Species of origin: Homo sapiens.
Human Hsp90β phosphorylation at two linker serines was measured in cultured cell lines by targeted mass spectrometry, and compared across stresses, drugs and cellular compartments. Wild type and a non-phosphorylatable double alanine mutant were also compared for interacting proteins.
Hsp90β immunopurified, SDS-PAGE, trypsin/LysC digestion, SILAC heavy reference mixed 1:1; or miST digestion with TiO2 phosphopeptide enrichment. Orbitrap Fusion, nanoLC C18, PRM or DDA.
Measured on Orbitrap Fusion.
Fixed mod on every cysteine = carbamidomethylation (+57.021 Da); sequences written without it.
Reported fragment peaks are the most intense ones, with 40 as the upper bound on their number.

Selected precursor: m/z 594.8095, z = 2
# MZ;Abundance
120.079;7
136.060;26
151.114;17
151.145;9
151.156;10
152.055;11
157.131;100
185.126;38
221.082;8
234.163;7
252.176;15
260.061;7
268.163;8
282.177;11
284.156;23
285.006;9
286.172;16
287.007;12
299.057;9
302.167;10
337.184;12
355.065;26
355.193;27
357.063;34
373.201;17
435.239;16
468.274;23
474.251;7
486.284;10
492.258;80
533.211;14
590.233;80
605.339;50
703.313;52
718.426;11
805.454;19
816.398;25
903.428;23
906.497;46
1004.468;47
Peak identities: 252.176: y2, 533.211: y5, 590.233: y6, 703.313: y7, 816.398: y8, 903.428: y9, 1004.468: y10, 185.126: b2, 286.172: b3, 373.201: b4, 486.284: b5, 234.163: y2-H2O, 435.239: y5-H3PO4, 492.258: y6-H3PO4, 605.339: y7-H3PO4, 718.426: y8-H3PO4, 805.454: y9-H3PO4, 906.497: y10-H3PO4, 268.163: b3-H2O, 355.193: b4-H2O, 468.274: b5-H2O, 157.131: a2, 284.156: int. ITS-H2O, 302.167: int. ITS
Candidate peptides: {"AITSLLGGGS(ph)PK(+8)": "99%"}
Theoretical neutral mass: 1187.6043 Da | Organism: Homo sapiens | Observed mass: 1187.604 Da | Order taken from the database: A1-I2, G8-S10, P11-K12